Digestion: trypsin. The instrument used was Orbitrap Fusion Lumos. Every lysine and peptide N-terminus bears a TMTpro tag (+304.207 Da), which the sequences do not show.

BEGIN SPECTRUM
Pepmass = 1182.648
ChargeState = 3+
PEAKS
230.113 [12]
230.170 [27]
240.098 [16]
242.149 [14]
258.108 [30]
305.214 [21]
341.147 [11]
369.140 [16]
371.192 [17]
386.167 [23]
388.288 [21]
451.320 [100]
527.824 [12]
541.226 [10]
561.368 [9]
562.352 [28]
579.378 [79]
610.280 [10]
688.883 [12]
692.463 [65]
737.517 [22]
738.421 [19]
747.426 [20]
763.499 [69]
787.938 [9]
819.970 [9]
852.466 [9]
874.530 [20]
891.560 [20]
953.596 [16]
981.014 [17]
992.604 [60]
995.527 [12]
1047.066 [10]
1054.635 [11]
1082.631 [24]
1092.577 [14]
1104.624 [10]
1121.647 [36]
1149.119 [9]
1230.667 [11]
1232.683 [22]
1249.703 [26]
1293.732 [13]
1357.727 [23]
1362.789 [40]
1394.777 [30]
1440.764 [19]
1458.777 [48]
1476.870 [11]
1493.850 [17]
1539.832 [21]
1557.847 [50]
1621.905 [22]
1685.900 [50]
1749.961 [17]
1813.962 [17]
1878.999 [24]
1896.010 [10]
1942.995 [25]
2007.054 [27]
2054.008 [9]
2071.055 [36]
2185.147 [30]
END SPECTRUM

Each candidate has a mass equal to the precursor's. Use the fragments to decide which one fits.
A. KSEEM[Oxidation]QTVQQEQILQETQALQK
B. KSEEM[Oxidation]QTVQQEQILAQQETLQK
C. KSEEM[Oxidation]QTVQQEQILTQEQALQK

It's A: KSEEM[Oxidation]QTVQQEQILQETQALQK.

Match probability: 0.99
Assignments: 230.113 int(QT), 240.098 int(QE-H2O), 242.149 int(QI), 258.108 int(QE), 305.214 cleaved tag, 371.192 int(EQI), 386.167 int(QQE), 451.320 y1, 561.368 y2-H2O, 562.352 y2-NH3, 579.378 y2, 692.463 y3, 737.517 b1, 763.499 y4, 874.530 y5-NH3, 891.560 y5, 953.596 b3, 992.604 y6, 1054.635 a4, 1082.631 b4, 1092.577 b13^2, 1104.624 y7-NH3, 1121.647 y7, 1149.119 b14^2, 1232.683 y8-NH3, 1249.703 y8, 1293.732 b6-CH4SO, 1357.727 b6, 1362.789 y9, 1394.777 b7-CH4SO, 1440.764 b7-H2O, 1458.777 b7, 1493.850 b8-CH4SO, 1539.832 b8-H2O, 1557.847 b8, 1621.905 b9-CH4SO, 1685.900 b9, 1749.961 b10-CH4SO, 1813.962 b10, 1878.999 b11-CH4SO, 1942.995 b11, 2007.054 b12-CH4SO, 2071.055 b12